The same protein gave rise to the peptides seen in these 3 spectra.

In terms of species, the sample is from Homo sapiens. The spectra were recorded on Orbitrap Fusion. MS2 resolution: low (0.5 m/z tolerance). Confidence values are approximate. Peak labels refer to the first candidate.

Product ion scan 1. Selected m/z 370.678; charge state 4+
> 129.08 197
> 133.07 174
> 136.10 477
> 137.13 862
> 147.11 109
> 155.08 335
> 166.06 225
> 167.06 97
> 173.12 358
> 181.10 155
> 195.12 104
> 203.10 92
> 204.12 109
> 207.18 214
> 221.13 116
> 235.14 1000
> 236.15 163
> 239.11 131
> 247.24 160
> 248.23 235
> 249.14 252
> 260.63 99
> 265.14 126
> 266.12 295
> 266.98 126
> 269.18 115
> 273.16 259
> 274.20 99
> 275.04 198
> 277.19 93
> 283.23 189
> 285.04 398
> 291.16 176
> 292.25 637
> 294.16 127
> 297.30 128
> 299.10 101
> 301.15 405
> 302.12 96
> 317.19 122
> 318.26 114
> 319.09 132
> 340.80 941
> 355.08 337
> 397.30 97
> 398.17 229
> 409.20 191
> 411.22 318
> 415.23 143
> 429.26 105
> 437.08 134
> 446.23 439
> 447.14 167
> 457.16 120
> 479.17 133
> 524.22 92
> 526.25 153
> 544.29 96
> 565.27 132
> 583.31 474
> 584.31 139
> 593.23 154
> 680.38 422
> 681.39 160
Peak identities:
136.10 → imm(Y)
137.13 → y1-18
155.08 → y1
265.14 → y2-18 or y6^3
266.12 → y2-17
283.23 → y2
292.25 → y4^2
340.80 → y5^2
397.30 → y6^2
429.26 → y3-17
446.23 → y3
447.14 → y3 isotope
565.27 → y4-18
583.31 → y4
584.31 → y4 isotope
680.38 → y5
681.39 → y5 isotope
Likeliest peptide: NTHC(cam)SSLPHYQK(+8) (very strong, 99%)

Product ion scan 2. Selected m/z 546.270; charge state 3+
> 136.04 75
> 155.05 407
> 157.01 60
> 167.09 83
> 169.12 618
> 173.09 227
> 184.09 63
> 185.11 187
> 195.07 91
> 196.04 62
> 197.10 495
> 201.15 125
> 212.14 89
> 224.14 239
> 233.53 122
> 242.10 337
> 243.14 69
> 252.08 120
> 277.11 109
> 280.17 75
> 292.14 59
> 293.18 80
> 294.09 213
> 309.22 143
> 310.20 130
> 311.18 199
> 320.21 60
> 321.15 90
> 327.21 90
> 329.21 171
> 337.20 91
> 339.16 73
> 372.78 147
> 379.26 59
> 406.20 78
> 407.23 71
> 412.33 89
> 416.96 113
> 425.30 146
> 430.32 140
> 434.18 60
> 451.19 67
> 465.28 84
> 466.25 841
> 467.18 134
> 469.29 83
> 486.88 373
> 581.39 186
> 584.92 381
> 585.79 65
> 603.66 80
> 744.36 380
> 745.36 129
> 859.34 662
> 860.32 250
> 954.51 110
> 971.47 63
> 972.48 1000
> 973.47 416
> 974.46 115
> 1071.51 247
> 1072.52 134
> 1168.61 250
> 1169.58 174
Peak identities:
136.04 → imm(Y)
155.05 → b2
167.09 → y1-18
185.11 → y1
224.14 → b3-18
242.10 → b3
311.18 → y3-18
327.21 → a4
329.21 → y3
337.20 → b4-18
372.78 → y6^2
430.32 → y7^2
451.19 → b5-18
466.25 → y4
467.18 → y4 isotope
469.29 → b5
486.88 → y8^2
581.39 → y5
584.92 → y10^2
744.36 → y6
745.36 → y6 isotope
859.34 → y7
860.32 → y7 isotope
972.48 → y8
973.47 → y8 isotope
1071.51 → y9
1072.52 → y9 isotope
1168.61 → y10
1169.58 → y10 isotope
Likeliest peptide: GPSLNPVLDYDHGSR(+10) (very strong, 99%)

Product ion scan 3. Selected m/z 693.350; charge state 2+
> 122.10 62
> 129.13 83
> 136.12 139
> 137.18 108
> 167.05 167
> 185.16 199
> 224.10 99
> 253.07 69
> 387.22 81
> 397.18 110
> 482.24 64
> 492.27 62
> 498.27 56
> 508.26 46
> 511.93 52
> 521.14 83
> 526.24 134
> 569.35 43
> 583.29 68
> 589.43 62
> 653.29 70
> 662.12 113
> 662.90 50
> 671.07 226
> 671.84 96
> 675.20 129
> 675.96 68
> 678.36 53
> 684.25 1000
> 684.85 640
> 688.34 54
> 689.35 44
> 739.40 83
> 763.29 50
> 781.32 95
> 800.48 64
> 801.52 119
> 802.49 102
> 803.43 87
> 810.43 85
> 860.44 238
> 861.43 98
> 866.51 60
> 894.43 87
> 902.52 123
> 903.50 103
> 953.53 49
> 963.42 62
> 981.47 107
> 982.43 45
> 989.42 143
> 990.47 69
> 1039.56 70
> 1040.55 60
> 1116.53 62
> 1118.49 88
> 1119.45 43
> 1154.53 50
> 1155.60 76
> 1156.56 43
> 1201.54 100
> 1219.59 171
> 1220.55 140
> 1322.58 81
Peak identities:
136.12 → imm(Y)
167.05 → y1-18
185.16 → y1
224.10 → y2-18
387.22 → y3-18
397.18 → b3
492.27 → y4
498.27 → a4
508.26 → b4-18
526.24 → b4
583.29 → b5
684.25 → parent-18^2
688.34 → y6-18
763.29 → b7-18
781.32 → b7
803.43 → y7
860.44 → y8
861.43 → y8 isotope
866.51 → a8
894.43 → b8
953.53 → a9
963.42 → b9-18
981.47 → b9
982.43 → b9 isotope
989.42 → y9
990.47 → y9 isotope
1116.53 → a10
1118.49 → y10
1119.45 → y10 isotope
1201.54 → b11
1219.59 → y11
1220.55 → y11 isotope
Likeliest peptide: R(+10)TEEGPTLSYGR(+10) (very strong, 99%)

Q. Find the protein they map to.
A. Matrin-3 (MATR3, P43243).

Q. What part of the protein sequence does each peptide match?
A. RTEEGPTLSYGR (149-160), GPSLNPVLDYDHGSR (193-207), NTHCSSLPHYQK (818-829).

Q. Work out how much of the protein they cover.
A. Coverage 5% (39/847 residues).